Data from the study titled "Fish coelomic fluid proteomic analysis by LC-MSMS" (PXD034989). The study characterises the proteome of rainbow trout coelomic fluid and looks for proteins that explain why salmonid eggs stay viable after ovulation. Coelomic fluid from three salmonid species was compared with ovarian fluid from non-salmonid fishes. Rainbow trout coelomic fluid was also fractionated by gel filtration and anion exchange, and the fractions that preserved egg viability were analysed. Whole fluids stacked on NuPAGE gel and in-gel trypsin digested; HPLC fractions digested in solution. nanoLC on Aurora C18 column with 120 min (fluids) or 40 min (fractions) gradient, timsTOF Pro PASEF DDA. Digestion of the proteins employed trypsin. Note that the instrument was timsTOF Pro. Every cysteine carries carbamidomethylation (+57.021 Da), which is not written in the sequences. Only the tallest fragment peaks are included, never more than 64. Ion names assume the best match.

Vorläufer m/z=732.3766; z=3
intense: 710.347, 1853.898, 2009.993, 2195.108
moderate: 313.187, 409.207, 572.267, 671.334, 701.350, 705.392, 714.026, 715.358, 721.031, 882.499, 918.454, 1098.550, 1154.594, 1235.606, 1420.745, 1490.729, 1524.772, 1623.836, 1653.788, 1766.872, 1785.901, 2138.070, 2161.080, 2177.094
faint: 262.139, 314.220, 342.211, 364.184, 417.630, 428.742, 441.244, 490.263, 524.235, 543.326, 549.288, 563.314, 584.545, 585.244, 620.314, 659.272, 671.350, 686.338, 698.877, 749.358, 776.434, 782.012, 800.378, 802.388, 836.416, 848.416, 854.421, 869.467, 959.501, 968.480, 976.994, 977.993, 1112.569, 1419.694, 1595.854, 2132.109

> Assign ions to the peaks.
y2: 262.139
y3: 409.207
y4: 572.267
y5: 671.334
y6: 800.378
y9: 1098.550
y10: 1235.606
y12: 1419.694
y12^2: 710.347
y13: 1490.729
y14: 1653.788
y15: 1766.872
y16: 1853.898
y17^2: 976.994
y18: 2009.993
y19: 2138.070
b4: 342.211
b7: 705.392
b8: 776.434
b11^2: 549.288
b12: 1154.594
b15: 1524.772
b16: 1623.836
y12-H2O^2: 701.350
y16-H2O^2: 918.454
y17-NH3^2: 968.480
a4: 314.220
a16: 1595.854
p: 2195.108
int SLY: 364.184
int PSHGLQ: 620.314

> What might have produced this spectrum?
{"GKGVSLYAPSHGLQEVYFDK": "99%"}

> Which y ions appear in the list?
y2, y3, y4, y5, y6, y9, y10, y12, y13, y14, y15, y16, y17, y18 and y19.

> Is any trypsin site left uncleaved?
Missed sites: 1, after K2.